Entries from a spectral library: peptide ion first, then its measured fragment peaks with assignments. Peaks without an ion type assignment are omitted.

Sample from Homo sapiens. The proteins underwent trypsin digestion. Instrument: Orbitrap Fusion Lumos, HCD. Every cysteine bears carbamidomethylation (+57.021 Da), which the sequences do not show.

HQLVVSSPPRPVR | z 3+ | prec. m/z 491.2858
175.118	29	y1
197.127	23	internal PV
249.097	18	b2-NH3
266.124	32	b2
361.198	7	b3-H2O
379.209	10	b3
448.259	12	y8++
485.616	8	parent-NH3+++
497.792	15	y9++
547.326	37	y10++
603.868	100	y11++
659.390	13	y12-NH3++
667.897	68	y12++
704.420	7	y6-NH3
Match confidence: 99%

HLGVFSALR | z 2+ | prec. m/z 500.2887
120.081	17	immonium F
175.119	43	y1
223.155	53	a2
251.150	66	b2
271.176	6	y2-NH3
491.282	10	parent-H2O++
491.781	12	parent-NH3++
593.344	12	y5
692.411	6	y6
749.430	100	y7
862.510	41	y8
Match confidence: 99%